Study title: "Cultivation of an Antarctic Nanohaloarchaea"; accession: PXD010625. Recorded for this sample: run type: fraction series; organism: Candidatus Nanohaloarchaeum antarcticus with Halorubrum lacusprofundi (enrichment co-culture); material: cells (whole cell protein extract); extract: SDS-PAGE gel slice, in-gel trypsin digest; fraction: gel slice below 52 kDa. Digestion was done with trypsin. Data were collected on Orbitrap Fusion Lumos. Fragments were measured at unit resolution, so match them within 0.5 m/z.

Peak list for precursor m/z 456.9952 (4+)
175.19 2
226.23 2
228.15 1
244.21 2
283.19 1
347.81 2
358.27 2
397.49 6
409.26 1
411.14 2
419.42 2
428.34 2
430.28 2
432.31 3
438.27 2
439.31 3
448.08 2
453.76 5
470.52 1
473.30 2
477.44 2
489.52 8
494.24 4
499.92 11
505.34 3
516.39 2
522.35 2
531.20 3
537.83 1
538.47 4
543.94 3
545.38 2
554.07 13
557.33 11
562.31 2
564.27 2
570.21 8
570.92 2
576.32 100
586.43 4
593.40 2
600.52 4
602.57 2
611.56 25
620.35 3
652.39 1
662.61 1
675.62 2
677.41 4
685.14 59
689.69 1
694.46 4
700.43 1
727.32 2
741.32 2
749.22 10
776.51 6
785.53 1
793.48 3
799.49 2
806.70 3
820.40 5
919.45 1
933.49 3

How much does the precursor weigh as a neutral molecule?
Evaluating 4 × (m/z − 1.00728) gives 1823.952 Da.

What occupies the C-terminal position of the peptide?
Arginine, R.

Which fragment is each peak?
[(175.19, "y1"), (593.40, "y4"), (694.46, "y5"), (793.48, "y6"), (489.52, "y8^2+"), (554.07, "y9^2+"), (611.56, "y10^2+"), (685.14, "y11^2+"), (749.22, "y12^2+"), (499.92, "y12^3+"), (806.70, "y13^2+"), (677.41, "y5-NH3"), (776.51, "y6-NH3"), (439.31, "b5-H2O"), (557.33, "b11-H2O^2+ or y14^3+")]

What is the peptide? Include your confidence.
VGGDKFDEAIVTYVRR (prob. 0.99)

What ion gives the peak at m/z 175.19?
The peak at m/z 175.19 is the ion y1, which here means the last residue (R), charge 1+.

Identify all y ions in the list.
y1, y4, y5, y6, y8, y9, y10, y11, y12 and y13.